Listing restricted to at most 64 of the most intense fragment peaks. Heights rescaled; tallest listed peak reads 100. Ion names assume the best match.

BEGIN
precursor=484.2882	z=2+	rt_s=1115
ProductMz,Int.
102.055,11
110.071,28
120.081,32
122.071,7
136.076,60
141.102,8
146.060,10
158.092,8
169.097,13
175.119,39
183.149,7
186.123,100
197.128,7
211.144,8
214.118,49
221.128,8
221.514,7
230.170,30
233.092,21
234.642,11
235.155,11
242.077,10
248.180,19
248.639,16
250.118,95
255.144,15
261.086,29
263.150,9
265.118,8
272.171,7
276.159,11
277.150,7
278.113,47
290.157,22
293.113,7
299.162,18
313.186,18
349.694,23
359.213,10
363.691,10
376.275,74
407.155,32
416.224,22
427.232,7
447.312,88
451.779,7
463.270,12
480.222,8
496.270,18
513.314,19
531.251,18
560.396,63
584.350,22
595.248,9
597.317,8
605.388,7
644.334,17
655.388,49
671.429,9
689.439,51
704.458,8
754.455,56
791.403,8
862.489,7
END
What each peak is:
m/z 175.119: y1+
m/z 272.171: y2+
m/z 513.314: y5+
m/z 584.350: y6+
m/z 655.388: y7+
m/z 754.455: y8+
m/z 214.118: b2+
m/z 313.186: b3+
m/z 158.092: y1-NH3+
m/z 255.144: y2-NH3+
m/z 186.123: a2+
Possible identities:
1. NVVAAGLAPR	99%
Mods: none | Calculated monoisotopic mass: 966.5611 Da | Precursor error: +0.8 ppm | Bond coverage: 6 of 9 | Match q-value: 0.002 | Species: Oceanidesulfovibrio marinus | Order not fixed by the main ion series: N1-V2, G6-A8

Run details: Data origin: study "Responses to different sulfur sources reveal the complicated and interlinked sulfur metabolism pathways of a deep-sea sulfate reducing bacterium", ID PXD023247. The sample analysed here came from Oceanidesulfovibrio marinus. Sample details: run type: fraction series; strain: CS1; material: cells. Enzyme used for proteolysis: trypsin. Instrument: Q Exactive Plus, HCD.